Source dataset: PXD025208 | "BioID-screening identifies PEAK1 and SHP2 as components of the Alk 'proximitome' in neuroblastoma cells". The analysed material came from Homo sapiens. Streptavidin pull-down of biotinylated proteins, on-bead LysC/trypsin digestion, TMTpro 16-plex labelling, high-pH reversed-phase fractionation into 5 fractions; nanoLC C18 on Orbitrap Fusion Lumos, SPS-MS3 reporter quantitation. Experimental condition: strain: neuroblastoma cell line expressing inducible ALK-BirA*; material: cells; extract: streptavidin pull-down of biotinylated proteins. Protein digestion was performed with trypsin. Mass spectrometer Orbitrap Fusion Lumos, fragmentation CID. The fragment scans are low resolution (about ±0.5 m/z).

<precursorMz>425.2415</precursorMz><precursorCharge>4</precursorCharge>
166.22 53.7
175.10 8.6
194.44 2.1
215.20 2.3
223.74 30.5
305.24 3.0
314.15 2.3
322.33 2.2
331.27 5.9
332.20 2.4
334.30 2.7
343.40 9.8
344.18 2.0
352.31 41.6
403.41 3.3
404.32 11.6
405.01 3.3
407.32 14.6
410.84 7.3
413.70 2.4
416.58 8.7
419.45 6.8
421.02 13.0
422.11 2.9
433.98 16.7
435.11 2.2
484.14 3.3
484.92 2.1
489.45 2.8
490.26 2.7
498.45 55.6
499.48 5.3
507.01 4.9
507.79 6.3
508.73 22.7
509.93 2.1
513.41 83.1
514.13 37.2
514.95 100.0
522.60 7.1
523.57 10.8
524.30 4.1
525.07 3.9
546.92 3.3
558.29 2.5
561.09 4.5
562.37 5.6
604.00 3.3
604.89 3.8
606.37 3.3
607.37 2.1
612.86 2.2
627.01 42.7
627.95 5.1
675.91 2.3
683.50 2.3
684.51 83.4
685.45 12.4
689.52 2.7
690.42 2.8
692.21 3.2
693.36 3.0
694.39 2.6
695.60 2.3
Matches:
* (tmtpro)-EK(tmtpro)EQEDRR (0.99)
PTMs: a TMTpro tag on the N-terminus and a TMTpro tag on K2
Calculated monoisotopic mass: 1696.9353 Da
Error: +0.9 ppm
Matched intensity: 47%
Bond coverage: 5 of 7
Protein's organism: Homo sapiens
Observed mass: 1696.937 Da
Order not fixed by the main ion series: E1-K2, Q4-E5
Matched peaks: 684.51 [b6++], 498.45 [b3++], 166.22 [y2++], 627.01 [b5++], 352.31 [y5++], 223.74 [y3++], 508.73 [b7+++], 433.98 [b2++], 421.02 [prec-H2O++++], 343.40 [y5-H2O++], 175.10 [y1+], 331.27 [y2+]